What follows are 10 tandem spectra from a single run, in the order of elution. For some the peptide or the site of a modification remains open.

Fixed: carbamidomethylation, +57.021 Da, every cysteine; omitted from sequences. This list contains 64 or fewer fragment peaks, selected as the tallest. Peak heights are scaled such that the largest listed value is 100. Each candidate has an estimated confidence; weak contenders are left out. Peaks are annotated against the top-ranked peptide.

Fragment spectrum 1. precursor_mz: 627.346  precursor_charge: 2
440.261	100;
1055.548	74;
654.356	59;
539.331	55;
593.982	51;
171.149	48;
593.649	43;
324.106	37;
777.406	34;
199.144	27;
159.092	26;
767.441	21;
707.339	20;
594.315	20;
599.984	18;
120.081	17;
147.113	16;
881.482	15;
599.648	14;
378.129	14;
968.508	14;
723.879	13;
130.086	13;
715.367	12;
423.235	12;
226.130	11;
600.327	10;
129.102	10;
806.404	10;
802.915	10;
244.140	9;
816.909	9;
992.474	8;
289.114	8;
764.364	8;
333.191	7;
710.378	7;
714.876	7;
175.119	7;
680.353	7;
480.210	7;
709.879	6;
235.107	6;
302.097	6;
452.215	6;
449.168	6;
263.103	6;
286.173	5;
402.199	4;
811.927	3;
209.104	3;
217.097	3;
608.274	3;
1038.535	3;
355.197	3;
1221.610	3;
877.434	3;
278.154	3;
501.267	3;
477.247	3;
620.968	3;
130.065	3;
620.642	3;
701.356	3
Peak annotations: y1 175.119, y4 440.261, y5 539.331, y6 654.356, y7 767.441, y8 881.482, y9 968.508, y10 1055.548, b2 199.144, b3 286.173, b7 715.367, y4-NH3 423.235, b4-H2O 355.197, a2 171.149, internal SSN 289.114, internal SSNI 402.199
Ranking:
  VVSSNIDVPPAR, probability 99%

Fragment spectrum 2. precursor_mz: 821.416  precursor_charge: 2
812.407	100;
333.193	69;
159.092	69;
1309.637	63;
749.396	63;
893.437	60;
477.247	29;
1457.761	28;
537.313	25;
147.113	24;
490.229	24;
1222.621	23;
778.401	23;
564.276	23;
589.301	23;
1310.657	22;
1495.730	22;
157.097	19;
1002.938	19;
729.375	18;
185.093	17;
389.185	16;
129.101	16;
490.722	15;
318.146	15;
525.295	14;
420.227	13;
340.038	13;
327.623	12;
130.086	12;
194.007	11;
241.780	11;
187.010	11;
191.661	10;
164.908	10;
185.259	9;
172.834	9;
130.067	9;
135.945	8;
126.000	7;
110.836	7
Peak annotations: y1 147.113, y2 333.193, y3 420.227, y4 477.247, y5 564.276, y8 893.437, y13 1457.761, y13++ 729.375, b2 185.093, b5 537.313, b7 749.396, b12 1222.621, b13 1309.637, b14 1495.730, y1-H2O 129.101, y1-NH3 130.086, a2 157.097, precursor-H2O++ 812.407, imm W 159.092
Ranking:
  SPPVRPN[+0.9840]ESLSGSWK, probability 99%

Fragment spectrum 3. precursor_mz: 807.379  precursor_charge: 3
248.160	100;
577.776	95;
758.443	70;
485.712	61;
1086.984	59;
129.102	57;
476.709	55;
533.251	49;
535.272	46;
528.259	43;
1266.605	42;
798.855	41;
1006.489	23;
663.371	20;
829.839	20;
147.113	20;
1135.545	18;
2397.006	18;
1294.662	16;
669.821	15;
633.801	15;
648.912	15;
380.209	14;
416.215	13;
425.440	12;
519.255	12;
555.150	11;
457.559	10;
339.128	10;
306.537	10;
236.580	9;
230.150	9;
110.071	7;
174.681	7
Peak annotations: y1 147.113, y2 248.160, y5 535.272, y6 663.371, y9 1006.489, y10 1135.545, y11 1266.605, y11++ 633.801, b8++ 485.712, b10++ 577.776, b14++ 829.839, b19++ 1086.984, y1-H2O 129.102, y2-H2O 230.150, y4-H2O 416.215, b8-H2O++ 476.709, b9-H2O++ 533.251, imm H 110.071
Ranking:
  M[+15.9949]SHQHVFSLAMEEDVKTADTK, probability 90%

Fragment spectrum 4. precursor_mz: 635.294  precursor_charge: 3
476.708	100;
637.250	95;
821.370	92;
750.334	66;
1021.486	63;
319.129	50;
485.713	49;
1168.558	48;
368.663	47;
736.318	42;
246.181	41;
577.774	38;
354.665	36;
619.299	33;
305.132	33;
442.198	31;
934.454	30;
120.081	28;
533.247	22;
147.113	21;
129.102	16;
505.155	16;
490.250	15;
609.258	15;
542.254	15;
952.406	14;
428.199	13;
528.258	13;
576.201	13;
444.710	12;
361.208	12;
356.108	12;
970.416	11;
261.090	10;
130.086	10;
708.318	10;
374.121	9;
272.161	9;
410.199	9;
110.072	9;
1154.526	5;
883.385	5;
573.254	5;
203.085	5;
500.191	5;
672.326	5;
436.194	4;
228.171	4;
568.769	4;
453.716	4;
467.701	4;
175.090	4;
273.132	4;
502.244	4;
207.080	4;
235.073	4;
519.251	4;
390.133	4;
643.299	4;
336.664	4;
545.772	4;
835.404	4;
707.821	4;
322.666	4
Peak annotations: y1 147.113, y2 246.181, y3 361.208, y4 490.250, y5 619.299, y6 750.334, y7 821.370, y8 934.454, y9 1021.486, y10 1168.558, y14++ 835.404, b2 235.073, b4 500.191, b5 637.250, b5++ 319.129, b6 736.318, b6++ 368.663, b7 883.385, b7++ 442.198, b8 970.416, b8++ 485.713, b9++ 542.254, b10++ 577.774, b11++ 643.299, b12++ 707.821, y1-H2O 129.102, y1-NH3 130.086, y2-H2O 228.171, y9-H2O++ 502.244, b4-CH4SO 436.194, b5-CH4SO 573.254, b8-H2O 952.406, b8-H2O++ 476.708, b9-H2O++ 533.247, b10-H2O++ 568.769, a2 207.080, a5 609.258, internal AM-CO 175.090, internal AM 203.085, internal ME 261.090, internal SLA 272.161, internal EED-H2O 356.108, internal EED 374.121, internal MEE 390.133, internal MEED 505.155, imm H 110.072, imm F 120.081
Ranking:
  M[+15.9949]SHQHVFSLAMEEDVK, probability 99%

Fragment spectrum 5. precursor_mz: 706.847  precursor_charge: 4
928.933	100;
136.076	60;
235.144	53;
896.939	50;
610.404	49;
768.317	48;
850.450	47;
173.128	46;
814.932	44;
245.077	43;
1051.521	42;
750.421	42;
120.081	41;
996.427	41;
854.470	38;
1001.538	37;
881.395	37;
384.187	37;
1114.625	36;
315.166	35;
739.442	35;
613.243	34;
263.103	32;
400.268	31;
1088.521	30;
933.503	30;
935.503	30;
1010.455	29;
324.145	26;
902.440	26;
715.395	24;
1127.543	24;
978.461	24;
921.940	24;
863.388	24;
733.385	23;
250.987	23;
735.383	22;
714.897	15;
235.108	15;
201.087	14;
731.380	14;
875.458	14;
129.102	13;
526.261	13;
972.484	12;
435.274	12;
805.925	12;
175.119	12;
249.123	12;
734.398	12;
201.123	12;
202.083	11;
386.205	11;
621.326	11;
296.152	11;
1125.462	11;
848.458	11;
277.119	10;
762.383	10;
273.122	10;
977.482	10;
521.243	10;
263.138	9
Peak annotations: y3 400.268, y5 610.404, y6 739.442, y7 854.470, y8 1001.538, y9 1114.625, y12++ 714.897, y13++ 750.421, y14++ 814.932, y15++ 850.450, y17++ 972.484, b4 384.187, b8 768.317, b9 881.395, b10 996.427, b11 1125.462, y1-H2O 129.102, y14-H2O++ 805.925, b9-H2O 863.388, internal SNL 315.166, internal ASNL 386.205, internal PDDGID 613.243, imm F 120.081, y12++ isotope 715.395
Ranking:
  SPAQPDDGIDEAEASNLLFDEPIPRK, probability 98%

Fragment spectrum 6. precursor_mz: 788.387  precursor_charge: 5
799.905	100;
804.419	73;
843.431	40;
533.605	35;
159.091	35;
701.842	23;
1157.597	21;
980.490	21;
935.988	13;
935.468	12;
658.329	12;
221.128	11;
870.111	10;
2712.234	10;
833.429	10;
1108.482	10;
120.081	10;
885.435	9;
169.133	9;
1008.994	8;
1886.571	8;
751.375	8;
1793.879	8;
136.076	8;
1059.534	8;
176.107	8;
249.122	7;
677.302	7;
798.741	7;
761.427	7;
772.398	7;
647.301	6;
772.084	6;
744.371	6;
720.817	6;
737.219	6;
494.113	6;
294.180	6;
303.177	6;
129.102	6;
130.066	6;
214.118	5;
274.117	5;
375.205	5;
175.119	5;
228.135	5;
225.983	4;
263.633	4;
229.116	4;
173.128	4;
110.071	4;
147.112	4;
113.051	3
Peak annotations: y1 175.119, y2 303.177, y8 843.431, y9 980.490, y12++ 658.329, y13++ 701.842, y14++ 751.375, y15++ 799.905, y15+++ 533.605, y20++ 1059.534, y22++ 1157.597, y23+++ 804.419, y24+++ 833.429, b2 249.122, b11-H2O 1108.482, a2 221.128, internal SW 274.117, internal PPV 294.180, imm H 110.071, imm F 120.081, imm W 159.091
Ranking:
  FTPN[+0.9840]GSSFSISWQSPPVTFTGIPVSPTHHPVGTGEQR, probability 80%
  FTPNGSSFSISWQ[+0.9840]SPPVTFTGIPVSPTHHPVGTGEQR, probability 5%
Localization is not certain.

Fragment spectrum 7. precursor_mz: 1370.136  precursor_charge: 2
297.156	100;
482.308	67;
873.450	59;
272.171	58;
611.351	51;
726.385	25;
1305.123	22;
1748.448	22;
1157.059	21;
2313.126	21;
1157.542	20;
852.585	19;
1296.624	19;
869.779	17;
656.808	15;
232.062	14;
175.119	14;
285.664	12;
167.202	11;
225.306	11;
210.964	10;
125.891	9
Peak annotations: y1 175.119, y2 272.171, y4 482.308, y5 611.351, y6 726.385, y7 873.450, y21 2313.126, y21++ 1157.059, y24++ 1305.123, y24-NH3++ 1296.624, internal PAQ 297.156
Ranking:
  [+43.0058]-SPAQPDDGIDEAEASNLLFDEPIPR, probability 90%

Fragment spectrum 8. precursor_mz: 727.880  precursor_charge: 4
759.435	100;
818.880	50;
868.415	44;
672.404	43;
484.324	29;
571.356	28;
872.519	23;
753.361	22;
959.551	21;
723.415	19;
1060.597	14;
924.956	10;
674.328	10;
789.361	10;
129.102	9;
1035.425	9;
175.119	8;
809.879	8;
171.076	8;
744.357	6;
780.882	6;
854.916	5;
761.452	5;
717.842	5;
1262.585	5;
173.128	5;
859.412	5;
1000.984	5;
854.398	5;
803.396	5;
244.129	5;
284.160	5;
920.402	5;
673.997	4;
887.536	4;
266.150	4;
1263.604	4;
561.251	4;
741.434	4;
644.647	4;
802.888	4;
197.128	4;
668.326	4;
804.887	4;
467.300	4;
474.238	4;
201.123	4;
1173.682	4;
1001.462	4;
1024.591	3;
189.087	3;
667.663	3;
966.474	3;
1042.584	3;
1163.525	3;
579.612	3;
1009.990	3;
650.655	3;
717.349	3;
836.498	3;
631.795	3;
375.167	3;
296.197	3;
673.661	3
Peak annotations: y1 175.119, y4 484.324, y5 571.356, y6 672.404, y7 759.435, y8 872.519, y9 959.551, y10 1060.597, y11 1173.682, b5 561.251, b6 674.328, b7 789.361, b8 920.402, b9 1035.425, b10 1163.525, b11 1262.585, b11++ 631.795, b13++ 717.842, b14++ 753.361, b15++ 818.880, b16++ 868.415, b17++ 924.956, b18+++ 650.655, y4-NH3 467.300, y10-H2O 1042.584, b14-H2O++ 744.357, b15-H2O++ 809.879, b16-H2O++ 859.412, b18-H2O++ 966.474, b19-H2O++ 1009.990, internal TS-H2O 171.076, internal VT-CO 173.128, internal TS 189.087, internal VT 201.123, internal DK 244.129, internal MDK 375.167, internal MDKV 474.238
Ranking:
  KSSEELDMDKVTAAMVLTSLSTSPLVR, probability 99%

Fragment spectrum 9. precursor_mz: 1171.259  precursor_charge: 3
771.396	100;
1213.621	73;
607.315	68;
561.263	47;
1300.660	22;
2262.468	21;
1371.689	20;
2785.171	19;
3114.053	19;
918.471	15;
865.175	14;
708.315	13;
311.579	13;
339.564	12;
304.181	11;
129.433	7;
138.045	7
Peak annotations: y5 561.263, y7 771.396, y8 918.471, y11 1213.621, y11++ 607.315, y12 1300.660, y13 1371.689
Ranking:
  LNTDSVADGLSSLAPVSPSQSLASPPTFPIPDSSR with an M+1 precursor, probability 60%

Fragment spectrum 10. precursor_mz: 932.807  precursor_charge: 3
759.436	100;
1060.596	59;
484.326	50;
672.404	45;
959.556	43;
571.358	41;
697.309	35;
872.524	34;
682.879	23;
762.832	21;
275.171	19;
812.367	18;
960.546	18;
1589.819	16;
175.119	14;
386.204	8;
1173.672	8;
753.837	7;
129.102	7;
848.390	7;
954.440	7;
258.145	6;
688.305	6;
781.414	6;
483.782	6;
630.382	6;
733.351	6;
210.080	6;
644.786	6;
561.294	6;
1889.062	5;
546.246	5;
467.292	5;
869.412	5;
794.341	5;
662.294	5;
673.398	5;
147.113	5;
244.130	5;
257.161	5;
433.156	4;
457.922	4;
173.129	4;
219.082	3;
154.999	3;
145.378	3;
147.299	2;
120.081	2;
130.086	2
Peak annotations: y1 175.119, y4 484.326, y5 571.358, y6 672.404, y7 759.436, y8 872.524, y9 959.556, y10 1060.596, y11 1173.672, b4 433.156, b5 546.246, b13++ 697.309, b14++ 762.832, b15++ 812.367, y2-NH3 257.161, y4-NH3 467.292, b13-H2O++ 688.305, b14-H2O++ 753.837, b18-NH3++ 954.440, internal DK 244.130
Ranking:
  SSEELDM[+15.9949]DKVTAAMVLTSLSTSPLVR, probability 85%
  SSEELDMDKVTAAM[+15.9949]VLTSLSTSPLVR, probability 15%
Localization is not certain.

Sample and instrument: Sampled organism(s): Homo sapiens. The protease used was trypsin. Fragmented using HCD.